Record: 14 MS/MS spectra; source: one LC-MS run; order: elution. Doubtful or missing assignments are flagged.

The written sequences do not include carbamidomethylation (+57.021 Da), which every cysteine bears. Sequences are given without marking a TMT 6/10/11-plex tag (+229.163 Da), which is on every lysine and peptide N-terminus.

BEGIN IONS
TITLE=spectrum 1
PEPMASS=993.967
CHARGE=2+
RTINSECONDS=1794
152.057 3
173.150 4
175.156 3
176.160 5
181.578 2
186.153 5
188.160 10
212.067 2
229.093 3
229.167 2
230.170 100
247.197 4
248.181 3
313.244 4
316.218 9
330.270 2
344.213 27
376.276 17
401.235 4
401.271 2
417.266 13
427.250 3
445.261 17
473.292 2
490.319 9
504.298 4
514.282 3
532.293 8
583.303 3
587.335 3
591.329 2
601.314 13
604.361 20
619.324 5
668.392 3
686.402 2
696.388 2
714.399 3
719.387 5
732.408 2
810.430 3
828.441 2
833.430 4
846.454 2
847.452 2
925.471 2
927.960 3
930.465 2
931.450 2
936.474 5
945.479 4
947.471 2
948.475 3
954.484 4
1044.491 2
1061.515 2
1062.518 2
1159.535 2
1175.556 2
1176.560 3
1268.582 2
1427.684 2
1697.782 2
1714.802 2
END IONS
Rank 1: NTSS(+79.97)LNNNNDNNK
Probability: 98%
Other contenders: none
PTMs: phosphorylation on S4
Fragment assignments: 229.093 [int. NN], 230.170 [cleaved tag], 316.218 [a1], 344.213 [b1], 376.276 [y1], 417.266 [a2], 427.250 [b2-H2O], 445.261 [b2], 473.292 [y2-NH3], 490.319 [y2], 504.298 [a3], 514.282 [b3-H2O], 532.293 [b3], 587.335 [y3-NH3], 601.314 [b4-H3PO4], 604.361 [y3], 714.399 [b5-H3PO4], 719.387 [y4], 828.441 [b6-H3PO4], 833.430 [y5], 947.471 [y6], 948.475 [y6 13C], 1044.491 [y7-NH3], 1061.515 [y7], 1062.518 [y7 13C], 1175.556 [y8]

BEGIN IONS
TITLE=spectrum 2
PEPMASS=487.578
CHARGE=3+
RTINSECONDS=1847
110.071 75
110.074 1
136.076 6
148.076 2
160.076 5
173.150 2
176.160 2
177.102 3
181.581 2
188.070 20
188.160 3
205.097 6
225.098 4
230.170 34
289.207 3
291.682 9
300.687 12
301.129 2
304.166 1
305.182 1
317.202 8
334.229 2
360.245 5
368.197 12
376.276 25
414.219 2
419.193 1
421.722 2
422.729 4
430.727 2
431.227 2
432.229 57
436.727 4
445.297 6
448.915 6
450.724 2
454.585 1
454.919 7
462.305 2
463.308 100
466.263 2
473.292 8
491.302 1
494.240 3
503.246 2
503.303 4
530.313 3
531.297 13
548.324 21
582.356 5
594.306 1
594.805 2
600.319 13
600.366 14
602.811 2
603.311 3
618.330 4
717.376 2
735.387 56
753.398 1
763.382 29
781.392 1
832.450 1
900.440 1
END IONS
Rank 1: SDVS(+79.97)YHSK
Probability: 99%
Other contenders: none
PTMs: phosphorylation on S4
Fragment assignments: 110.071 [imm. H], 136.076 [imm. Y], 225.098 [int. HS], 230.170 [cleaved tag], 289.207 [a1], 291.682 [y3-H2O++], 300.687 [y3++], 301.129 [int. YH], 317.202 [b1], 376.276 [y1], 414.219 [b2-H2O], 432.229 [b2], 445.297 [y2-H2O], 450.724 [b6-H3PO4++], 454.919 [parent-H3PO4+++], 463.308 [y2], 466.263 [y6-H3PO4++], 494.240 [b7-H3PO4++], 503.303 [a3], 531.297 [b3], 582.356 [y3-H2O], 600.319 [b4-H3PO4], 600.366 [y3], 763.382 [b5-H3PO4], 832.450 [y5-H3PO4], 900.440 [b6-H3PO4]

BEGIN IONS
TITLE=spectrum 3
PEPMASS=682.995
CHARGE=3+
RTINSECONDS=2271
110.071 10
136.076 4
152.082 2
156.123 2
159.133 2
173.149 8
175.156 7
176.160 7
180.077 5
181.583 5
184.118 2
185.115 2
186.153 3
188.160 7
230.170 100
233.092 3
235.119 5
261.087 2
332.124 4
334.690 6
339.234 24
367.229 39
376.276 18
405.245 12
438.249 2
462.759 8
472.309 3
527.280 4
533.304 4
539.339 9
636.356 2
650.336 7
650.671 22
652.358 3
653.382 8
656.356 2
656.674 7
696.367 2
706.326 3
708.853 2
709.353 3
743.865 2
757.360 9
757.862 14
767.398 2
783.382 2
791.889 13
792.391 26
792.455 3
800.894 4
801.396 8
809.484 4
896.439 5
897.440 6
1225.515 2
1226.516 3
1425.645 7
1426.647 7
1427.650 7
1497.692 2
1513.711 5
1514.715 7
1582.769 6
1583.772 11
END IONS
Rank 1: HPS(+79.97)YAEEDRNYK
Probability: 99%
Other contenders: none
PTMs: phosphorylation on S3
Fragment assignments: 110.071 [imm. H], 136.076 [imm. Y], 184.118 [b1++], 230.170 [cleaved tag], 339.234 [a1], 367.229 [b1], 376.276 [y1], 405.245 [y4++], 462.759 [y5++], 527.280 [y6++], 533.304 [b3-H3PO4], 539.339 [y2], 636.356 [y3-NH3], 650.336 [parent-H3PO4+++], 653.382 [y3], 696.367 [b4-H3PO4], 708.853 [y9++], 709.353 [y9++ 13C], 767.398 [b5-H3PO4], 791.889 [y11-H3PO4++], 792.455 [y4-NH3], 809.484 [y4], 896.439 [b6-H3PO4], 897.440 [b6-H3PO4 13C], 1582.769 [y11-H3PO4], 1583.772 [y11-H3PO4 13C]

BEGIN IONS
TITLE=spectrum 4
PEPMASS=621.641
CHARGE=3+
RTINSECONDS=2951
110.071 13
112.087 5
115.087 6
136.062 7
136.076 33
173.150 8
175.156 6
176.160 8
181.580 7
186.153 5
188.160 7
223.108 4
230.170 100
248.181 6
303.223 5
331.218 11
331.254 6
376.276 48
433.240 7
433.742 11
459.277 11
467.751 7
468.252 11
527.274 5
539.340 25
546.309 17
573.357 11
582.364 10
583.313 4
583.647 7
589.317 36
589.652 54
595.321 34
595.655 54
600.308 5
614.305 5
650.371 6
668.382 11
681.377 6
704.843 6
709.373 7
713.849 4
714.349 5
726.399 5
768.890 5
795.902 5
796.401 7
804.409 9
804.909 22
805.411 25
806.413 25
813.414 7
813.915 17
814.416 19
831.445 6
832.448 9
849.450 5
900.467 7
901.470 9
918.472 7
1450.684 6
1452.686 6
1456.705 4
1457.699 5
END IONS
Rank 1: TQSYRS(+79.97)YEYK
Probability: 98%
Other contenders: none
PTMs: phosphorylation on S6
Fragment assignments: 112.087 [imm. R-NH3], 136.076 [imm. Y], 230.170 [cleaved tag], 303.223 [a1], 331.218 [b1], 376.276 [y1], 433.240 [b5++], 459.277 [b2], 467.751 [b6-H3PO4++], 539.340 [y2], 546.309 [b3], 650.371 [y3-H2O], 668.382 [y3], 681.377 [a4], 709.373 [b4], 814.416 [y4-NH3], 831.445 [y4], 900.467 [y5-H3PO4]

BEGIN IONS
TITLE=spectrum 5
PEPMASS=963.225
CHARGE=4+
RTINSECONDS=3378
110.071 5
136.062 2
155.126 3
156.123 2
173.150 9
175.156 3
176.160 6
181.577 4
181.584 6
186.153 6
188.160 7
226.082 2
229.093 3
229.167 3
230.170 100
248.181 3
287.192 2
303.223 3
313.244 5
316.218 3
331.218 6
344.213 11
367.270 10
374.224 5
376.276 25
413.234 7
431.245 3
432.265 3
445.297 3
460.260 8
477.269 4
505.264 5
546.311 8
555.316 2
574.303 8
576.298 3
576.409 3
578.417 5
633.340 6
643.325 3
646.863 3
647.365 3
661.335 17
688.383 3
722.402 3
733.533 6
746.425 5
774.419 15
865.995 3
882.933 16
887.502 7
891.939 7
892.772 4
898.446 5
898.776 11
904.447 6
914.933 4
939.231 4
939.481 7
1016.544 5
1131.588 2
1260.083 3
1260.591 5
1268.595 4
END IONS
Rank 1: TENSLLENNS(+79.97)NENKSETDNENSDKK
Probability: 35%
Other contenders: TENSLLENNSNENKS(+79.97)ETDNENSDKK, probability 35%; TENSLLENNSNENKSET(+79.97)DNENSDKK, probability 20%; other, probability 10%
The site of the modification is ambiguous.
Fragment assignments (first sequence): 230.170 [cleaved tag], 303.223 [a1], 331.218 [b1], 367.270 [y2++], 376.276 [y1], 432.265 [a2], 460.260 [b2], 546.311 [a3], 574.303 [b3], 633.340 [a4], 643.325 [b4-H2O], 646.863 [y7++], 647.365 [y7++ 13C], 661.335 [b4], 688.383 [int. ENKS], 733.533 [y2], 746.425 [a5], 774.419 [b5], 887.502 [b6], 1016.544 [b7]

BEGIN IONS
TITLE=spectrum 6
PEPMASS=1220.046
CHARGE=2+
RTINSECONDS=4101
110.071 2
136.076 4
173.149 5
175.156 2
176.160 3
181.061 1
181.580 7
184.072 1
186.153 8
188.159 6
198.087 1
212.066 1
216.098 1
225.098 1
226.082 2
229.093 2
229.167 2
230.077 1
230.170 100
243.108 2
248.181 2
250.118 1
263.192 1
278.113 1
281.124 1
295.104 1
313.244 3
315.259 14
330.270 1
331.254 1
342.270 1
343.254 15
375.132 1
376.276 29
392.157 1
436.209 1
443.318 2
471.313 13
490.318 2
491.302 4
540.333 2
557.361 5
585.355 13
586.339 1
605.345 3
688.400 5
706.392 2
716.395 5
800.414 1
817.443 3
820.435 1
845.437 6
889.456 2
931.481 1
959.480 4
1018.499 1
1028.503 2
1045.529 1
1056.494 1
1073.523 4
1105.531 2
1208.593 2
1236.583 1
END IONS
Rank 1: IQNMENNYSES(+79.97)NTNDK
Probability: 75%
Other contenders: IQNMENNYS(+79.97)ESNTNDK, probability 20%
The site of the modification is ambiguous.
Fragment assignments (first sequence): 136.076 [imm. Y], 198.087 [int. NT-H2O], 216.098 [int. NT], 229.093 [int. NN], 230.077 [int. ND], 230.170 [cleaved tag], 243.108 [int. QN], 250.118 [int. NY-CO], 278.113 [int. NY], 315.259 [a1], 343.254 [b1], 375.132 [int. NME], 376.276 [y1], 392.157 [int. NNY], 443.318 [a2], 471.313 [b2], 491.302 [y2], 557.361 [a3], 585.355 [b3], 605.345 [y3], 688.400 [a4], 706.392 [y4], 716.395 [b4], 817.443 [a5], 820.435 [y5], 845.437 [b5], 889.456 [y6-H3PO4], 931.481 [a6], 959.480 [b6], 1018.499 [y7-H3PO4], 1045.529 [a7], 1056.494 [b7-NH3], 1073.523 [b7], 1105.531 [y8-H3PO4], 1208.593 [a8], 1236.583 [b8]

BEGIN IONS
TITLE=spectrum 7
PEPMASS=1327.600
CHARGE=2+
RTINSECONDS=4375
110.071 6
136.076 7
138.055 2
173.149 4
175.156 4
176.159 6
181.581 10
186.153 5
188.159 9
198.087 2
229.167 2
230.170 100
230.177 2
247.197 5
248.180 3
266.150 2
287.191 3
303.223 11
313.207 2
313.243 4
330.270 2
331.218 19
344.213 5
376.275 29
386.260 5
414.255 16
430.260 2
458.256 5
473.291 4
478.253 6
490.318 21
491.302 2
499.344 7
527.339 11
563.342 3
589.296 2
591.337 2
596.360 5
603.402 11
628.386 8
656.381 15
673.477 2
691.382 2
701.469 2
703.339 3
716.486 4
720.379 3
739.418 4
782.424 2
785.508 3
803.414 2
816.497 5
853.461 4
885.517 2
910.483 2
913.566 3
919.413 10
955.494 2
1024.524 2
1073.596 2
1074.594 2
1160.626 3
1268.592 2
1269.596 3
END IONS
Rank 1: TM(+15.99)LEM(+15.99)NGNEDSCQS(+79.97)IINK
Probability: 95%
Other contenders: none
PTMs: oxidation on M2, oxidation on M5 and phosphorylation on S14
Fragment assignments: 230.170 [cleaved tag], 303.223 [a1], 331.218 [b1], 376.275 [y1], 414.255 [b2-CH4SO], 473.291 [y2-NH3], 478.253 [b2], 490.318 [y2], 527.339 [b3-CH4SO], 563.342 [a3], 591.337 [b3], 603.402 [y3], 656.381 [b4-CH4SO], 716.486 [y4], 720.379 [b4], 785.508 [y5-H3PO4], 803.414 [b5-CH4SO], 913.566 [y6-H3PO4], 1073.596 [y7-H3PO4], 1074.594 [y7-H3PO4 13C], 1160.626 [y8-H3PO4]

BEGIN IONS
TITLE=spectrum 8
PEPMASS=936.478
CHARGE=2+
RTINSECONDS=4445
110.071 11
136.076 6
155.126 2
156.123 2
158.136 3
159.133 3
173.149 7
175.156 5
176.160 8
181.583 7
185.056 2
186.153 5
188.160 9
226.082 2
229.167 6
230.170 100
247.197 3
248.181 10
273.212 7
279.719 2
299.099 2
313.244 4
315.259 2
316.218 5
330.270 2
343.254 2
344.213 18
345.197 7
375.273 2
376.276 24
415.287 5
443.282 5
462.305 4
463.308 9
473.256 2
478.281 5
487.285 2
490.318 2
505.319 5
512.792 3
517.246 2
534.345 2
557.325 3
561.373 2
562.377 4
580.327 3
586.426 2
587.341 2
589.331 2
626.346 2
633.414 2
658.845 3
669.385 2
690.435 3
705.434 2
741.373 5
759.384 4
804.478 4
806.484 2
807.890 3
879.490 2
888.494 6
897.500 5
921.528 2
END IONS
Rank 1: NVNS(+79.97)DINTSIEK
Probability: 80%
Other contenders: NVNSDINT(+79.97)SIEK, probability 15%
The site of the modification is ambiguous.
Fragment assignments (first sequence): 230.170 [cleaved tag], 316.218 [a1], 344.213 [b1], 376.276 [y1], 415.287 [a2], 443.282 [b2], 505.319 [y2], 557.325 [b3], 626.346 [b4-H3PO4], 705.434 [y4], 741.373 [b5-H3PO4], 806.484 [y5]

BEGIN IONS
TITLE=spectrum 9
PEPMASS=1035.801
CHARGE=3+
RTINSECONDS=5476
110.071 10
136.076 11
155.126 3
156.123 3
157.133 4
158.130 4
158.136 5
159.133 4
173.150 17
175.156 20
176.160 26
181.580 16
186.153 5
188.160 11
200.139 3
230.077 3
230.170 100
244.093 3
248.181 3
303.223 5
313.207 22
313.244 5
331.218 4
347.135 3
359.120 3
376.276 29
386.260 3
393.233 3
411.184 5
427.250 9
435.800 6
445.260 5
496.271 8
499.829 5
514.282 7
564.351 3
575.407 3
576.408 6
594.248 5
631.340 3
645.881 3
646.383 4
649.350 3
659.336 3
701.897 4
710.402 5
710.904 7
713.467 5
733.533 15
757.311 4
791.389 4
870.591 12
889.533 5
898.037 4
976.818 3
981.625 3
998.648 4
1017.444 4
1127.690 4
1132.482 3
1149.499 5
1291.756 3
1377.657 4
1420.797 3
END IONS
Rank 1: T(+79.97)NSYNEDNLMDEY(+79.97)EQHKK
Probability: 35%
Other contenders: TNS(+79.97)Y(+79.97)NEDNLMDEYEQHKK, probability 20%; T(+79.97)NSY(+79.97)NEDNLMDEYEQHKK, probability 15%; TNS(+79.97)YNEDNLMDEY(+79.97)EQHKK, probability 15%; other, probability 15%
The site of the modification is ambiguous.
Fragment assignments (first sequence): 110.071 [imm. H], 136.076 [imm. Y], 230.170 [cleaved tag], 359.120 [int. NED], 376.276 [y1], 411.184 [b1], 427.250 [b2-H3PO4], 435.800 [y3++], 499.829 [y4++], 514.282 [b3-H3PO4], 564.351 [y5++], 594.248 [b3-H2O], 733.533 [y2], 757.311 [b4-H2O], 791.389 [b5-H3PO4], 870.591 [y3], 981.625 [y4-NH3], 998.648 [y4], 1127.690 [y5], 1149.499 [b8-H3PO4]

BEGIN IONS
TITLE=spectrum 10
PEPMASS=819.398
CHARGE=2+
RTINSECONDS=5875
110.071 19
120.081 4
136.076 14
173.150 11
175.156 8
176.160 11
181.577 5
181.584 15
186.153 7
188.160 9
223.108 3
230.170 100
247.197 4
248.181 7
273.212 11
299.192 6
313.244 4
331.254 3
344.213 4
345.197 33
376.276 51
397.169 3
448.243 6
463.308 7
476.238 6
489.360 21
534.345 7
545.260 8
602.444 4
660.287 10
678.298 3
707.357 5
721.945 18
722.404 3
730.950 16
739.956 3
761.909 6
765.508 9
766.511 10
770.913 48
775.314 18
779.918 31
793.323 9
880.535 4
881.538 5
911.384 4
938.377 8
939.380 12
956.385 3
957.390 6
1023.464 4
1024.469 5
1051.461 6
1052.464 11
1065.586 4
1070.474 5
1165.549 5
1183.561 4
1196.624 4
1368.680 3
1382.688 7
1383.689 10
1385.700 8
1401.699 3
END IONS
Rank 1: DMS(+79.97)DDYIIK
Probability: 99%
Other contenders: none
PTMs: phosphorylation on S3
Fragment assignments: 136.076 [imm. Y], 230.170 [cleaved tag], 345.197 [b1], 376.276 [y1], 448.243 [a2], 476.238 [b2], 489.360 [y2], 545.260 [b3-H3PO4], 602.444 [y3], 660.287 [b4-H3PO4], 765.508 [y4], 775.314 [b5-H3PO4], 880.535 [y5], 938.377 [b6-H3PO4], 1051.461 [b7-H3PO4]

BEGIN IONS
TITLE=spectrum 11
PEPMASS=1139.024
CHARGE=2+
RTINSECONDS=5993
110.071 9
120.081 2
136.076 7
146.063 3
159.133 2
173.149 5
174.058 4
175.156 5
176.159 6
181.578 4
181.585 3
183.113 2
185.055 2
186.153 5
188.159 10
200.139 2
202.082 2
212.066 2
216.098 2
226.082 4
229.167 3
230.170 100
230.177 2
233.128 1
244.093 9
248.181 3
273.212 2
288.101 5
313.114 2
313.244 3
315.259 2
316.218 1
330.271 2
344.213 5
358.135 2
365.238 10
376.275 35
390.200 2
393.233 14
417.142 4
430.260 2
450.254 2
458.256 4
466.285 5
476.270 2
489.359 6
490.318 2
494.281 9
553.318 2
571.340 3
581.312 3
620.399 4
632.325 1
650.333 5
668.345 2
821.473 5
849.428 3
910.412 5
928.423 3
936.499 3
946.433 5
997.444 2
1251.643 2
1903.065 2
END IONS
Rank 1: YTSSYDS(+79.97)LDDSNMIK
Probability: 80%
Other contenders: YTSS(+79.97)YDSLDDSNMIK, probability 10%; YTSSY(+79.97)DSLDDSNMIK, probability 5%
The site of the modification is ambiguous.
Fragment assignments (first sequence): 136.076 [imm. Y], 230.170 [cleaved tag], 365.238 [a1], 376.275 [y1], 393.233 [b1], 466.285 [a2], 476.270 [b2-H2O], 489.359 [y2], 494.281 [b2], 553.318 [a3], 581.312 [b3], 620.399 [y3], 650.333 [b4-H2O], 668.345 [b4], 821.473 [y5], 928.423 [b6-H2O], 936.499 [y6], 946.433 [b6]

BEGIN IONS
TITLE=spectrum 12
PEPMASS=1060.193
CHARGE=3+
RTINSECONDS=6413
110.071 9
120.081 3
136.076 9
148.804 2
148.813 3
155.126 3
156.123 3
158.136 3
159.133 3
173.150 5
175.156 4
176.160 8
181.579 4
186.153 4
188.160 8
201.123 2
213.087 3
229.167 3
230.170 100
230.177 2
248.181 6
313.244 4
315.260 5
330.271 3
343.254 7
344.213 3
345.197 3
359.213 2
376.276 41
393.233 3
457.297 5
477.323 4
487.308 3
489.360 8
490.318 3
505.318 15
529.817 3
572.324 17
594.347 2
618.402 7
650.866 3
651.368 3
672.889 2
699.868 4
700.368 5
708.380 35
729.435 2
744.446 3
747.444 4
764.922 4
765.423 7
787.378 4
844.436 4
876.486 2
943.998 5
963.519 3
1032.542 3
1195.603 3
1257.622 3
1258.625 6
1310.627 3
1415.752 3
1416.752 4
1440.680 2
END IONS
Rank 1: LNDKEQNDILEDYS(+79.97)SEEIEK
Probability: 95%
Other contenders: none
PTMs: phosphorylation on S14
Fragment assignments: 136.076 [imm. Y], 230.170 [cleaved tag], 315.260 [a1], 343.254 [b1], 376.276 [y1], 457.297 [b2], 487.308 [y2-H2O], 505.318 [y2], 529.817 [b5++], 572.324 [b3], 618.402 [y3], 650.866 [b7++], 651.368 [b7++ 13C], 699.868 [b8-NH3++], 700.368 [b8-NH3++ 13C], 708.380 [b8++], 729.435 [y4-H2O], 747.444 [y4], 764.922 [b9++], 765.423 [b9++ 13C], 876.486 [y5], 963.519 [y6], 1032.542 [y7-H3PO4], 1195.603 [y8-H3PO4], 1310.627 [y9-H3PO4], 1415.752 [b8], 1416.752 [b8 13C]

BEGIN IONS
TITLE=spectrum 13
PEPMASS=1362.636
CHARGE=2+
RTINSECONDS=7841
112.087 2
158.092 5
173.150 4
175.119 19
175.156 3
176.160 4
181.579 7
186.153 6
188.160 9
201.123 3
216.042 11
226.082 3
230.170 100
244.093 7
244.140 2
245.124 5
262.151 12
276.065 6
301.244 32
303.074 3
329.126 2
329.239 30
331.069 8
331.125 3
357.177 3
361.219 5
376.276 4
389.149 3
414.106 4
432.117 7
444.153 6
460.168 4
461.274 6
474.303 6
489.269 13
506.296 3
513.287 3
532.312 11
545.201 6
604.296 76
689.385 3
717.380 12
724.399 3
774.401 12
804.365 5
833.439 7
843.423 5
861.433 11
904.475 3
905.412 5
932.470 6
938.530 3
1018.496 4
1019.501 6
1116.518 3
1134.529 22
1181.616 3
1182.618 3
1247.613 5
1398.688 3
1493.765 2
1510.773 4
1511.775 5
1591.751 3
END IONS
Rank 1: VCDLGSASDIS(+79.97)ENEITSYLVSR
Probability: 60%
Other contenders: VCDLGSASDISENEITSY(+79.97)LVSR, probability 25%; VCDLGSASDISENEIT(+79.97)SYLVSR, probability 5%
The site of the modification is ambiguous.
Fragment assignments (first sequence): 112.087 [imm. R-NH3], 158.092 [y1-NH3], 175.119 [y1], 226.082 [int. EN-H2O], 230.170 [cleaved tag], 244.093 [int. EN], 244.140 [y2-H2O], 245.124 [y2-NH3], 262.151 [y2], 276.065 [int. CD], 301.244 [a1], 329.239 [b1], 357.177 [int. NEI], 361.219 [y3], 389.149 [int. CDL], 461.274 [a2], 474.303 [y4], 489.269 [b2], 604.296 [b3], 689.385 [a4], 717.380 [b4], 724.399 [y6], 774.401 [b5], 833.439 [a6], 843.423 [b6-H2O], 861.433 [b6], 904.475 [a7], 932.470 [b7], 938.530 [y8], 1019.501 [b8], 1116.518 [b9-H2O], 1134.529 [b9], 1181.616 [y10], 1182.618 [y10 13C], 1247.613 [b10]

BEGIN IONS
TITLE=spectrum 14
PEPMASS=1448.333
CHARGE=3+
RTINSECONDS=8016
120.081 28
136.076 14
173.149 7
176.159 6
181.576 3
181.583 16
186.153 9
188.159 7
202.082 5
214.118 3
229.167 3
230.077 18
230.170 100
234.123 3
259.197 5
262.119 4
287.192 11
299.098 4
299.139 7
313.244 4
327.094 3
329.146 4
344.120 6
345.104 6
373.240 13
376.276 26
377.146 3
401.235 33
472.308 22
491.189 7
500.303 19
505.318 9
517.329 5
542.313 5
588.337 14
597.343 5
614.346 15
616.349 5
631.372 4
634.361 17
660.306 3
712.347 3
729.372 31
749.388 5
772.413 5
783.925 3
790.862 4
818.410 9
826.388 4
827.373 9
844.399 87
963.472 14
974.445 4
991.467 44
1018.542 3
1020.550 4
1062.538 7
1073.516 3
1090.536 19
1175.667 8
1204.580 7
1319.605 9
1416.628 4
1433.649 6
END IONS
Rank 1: GNVNDDFVNDNFIYYDSNIDDIYDKS(+79.97)DEEK
Probability: 98%
Other contenders: none
PTMs: phosphorylation on S26
Fragment assignments: 120.081 [imm. F], 136.076 [imm. Y], 202.082 [int. SN], 214.118 [int. NV], 230.077 [int. ND], 230.170 [cleaved tag], 234.123 [int. NF-CO], 259.197 [a1], 262.119 [int. NF], 287.192 [b1], 329.146 [int. VND], 344.120 [int. NDN], 345.104 [int. NDD], 373.240 [a2], 376.276 [y1], 377.146 [int. DNF], 401.235 [b2], 472.308 [a3], 491.189 [int. NDNF], 500.303 [b3], 505.318 [y2], 588.337 [y6-H3PO4++], 614.346 [b4], 616.349 [y3-H2O], 634.361 [y3], 712.347 [b5-NH3], 729.372 [b5], 749.388 [y4], 783.925 [y9-H3PO4++], 818.410 [y5-H3PO4], 826.388 [b6-H2O], 827.373 [b6-NH3], 844.399 [b6], 963.472 [a7], 974.445 [b7-NH3], 991.467 [b7], 1062.538 [a8], 1073.516 [b8-NH3], 1090.536 [b8], 1175.667 [y6-H3PO4], 1204.580 [b9], 1319.605 [b10], 1416.628 [b11-NH3], 1433.649 [b11]

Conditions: Organism of origin: Plasmodium falciparum 3D7. Conditions of this sample: strain: 3D7 DiCre PP7-HA:loxP; material: schizonts (saponin-lysed parasite pellet); medium: RPMI 1640 with Albumax II in human erythrocytes; extract: SMOAC phosphopeptide enrichment, basic reversed-phase fractionation; tmt channels: vehicle (DMSO) vs rapamycin-induced PP7 disruption, 5 each; fraction: fraction 4. For digestion, trypsin was used. The spectra come from Orbitrap Eclipse, and fragmentation was by HCD.